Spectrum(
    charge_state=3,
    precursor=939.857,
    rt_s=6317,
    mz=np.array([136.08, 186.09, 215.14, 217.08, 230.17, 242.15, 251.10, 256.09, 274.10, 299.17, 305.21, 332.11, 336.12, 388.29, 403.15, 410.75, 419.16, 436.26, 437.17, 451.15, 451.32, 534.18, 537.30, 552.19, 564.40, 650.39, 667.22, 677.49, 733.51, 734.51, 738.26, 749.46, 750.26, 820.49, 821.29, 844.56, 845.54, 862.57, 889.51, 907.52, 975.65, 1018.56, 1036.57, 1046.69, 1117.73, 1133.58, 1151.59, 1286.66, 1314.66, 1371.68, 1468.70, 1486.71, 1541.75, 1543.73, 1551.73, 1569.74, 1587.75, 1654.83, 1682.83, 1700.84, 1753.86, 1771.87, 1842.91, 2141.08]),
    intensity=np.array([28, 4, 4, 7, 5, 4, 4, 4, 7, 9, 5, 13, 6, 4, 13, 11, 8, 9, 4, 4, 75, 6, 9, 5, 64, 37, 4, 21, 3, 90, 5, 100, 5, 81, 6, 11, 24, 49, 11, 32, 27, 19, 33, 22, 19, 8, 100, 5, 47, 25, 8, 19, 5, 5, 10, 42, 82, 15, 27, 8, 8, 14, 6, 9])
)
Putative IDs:
1) (+304.21)-MTLVASEDYGDTLAAIQGLLK(+304.21) (99%)
Modifications: a TMTpro tag on the N-terminus and a TMTpro tag on K21; Share of listed intensity explained: 92%; Backbone bonds with an ion: 20 of 20; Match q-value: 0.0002; Precursor neutral mass: 2816.549 Da
Labelled peaks: 749.46 is b4, 1151.59 is b8, 734.51 is y4, 1587.75 is b12, 820.49 is b5, 451.32 is y1, 564.40 is y2, 862.57 is y5, 1314.66 is b9, 1569.74 is b12-H2O, 650.39 is b3, 1036.57 is b7, 907.52 is b6, 136.08 is imm. Y, 1682.83 is b13-H2O, 975.65 is y6, 1371.68 is b10, 845.54 is y5-NH3, 1046.69 is y7, 677.49 is y3, 1018.56 is b7-H2O, 1117.73 is y8, 1486.71 is b11, 1771.87 is b14, 403.15 is int(ASED), 332.11 is int(SED), 889.51 is b6-H2O, 436.26 is b1, 537.30 is b2, 299.17 is int(IQG), 2141.08 is b18, 1700.84 is b13, 1133.58 is b8-H2O, 1468.70 is b11-H2O, 1753.86 is b14-H2O, 217.08 is int(SE), 274.10 is int(GDT), 336.12 is int(DYG), 1842.91 is b15, 1286.66 is a9, 305.21 is whole tag, 451.15 is int(DYGD), 437.17 is int(YGDT), 242.15 is int(IQ), 215.14 is int(TL), 186.09 is int(QG), 256.09 is int(GDT-H2O)

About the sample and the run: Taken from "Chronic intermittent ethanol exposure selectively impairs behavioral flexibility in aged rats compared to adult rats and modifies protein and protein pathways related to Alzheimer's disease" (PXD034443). The sample was obtained from Rattus norvegicus. The sample: material: hippocampus; time: young adult (8 weeks old at start); tmt mix: ethanol gavage and water gavage rats; fraction: 11. Protein digestion was performed with trypsin. Spectrometer: Q Exactive HF.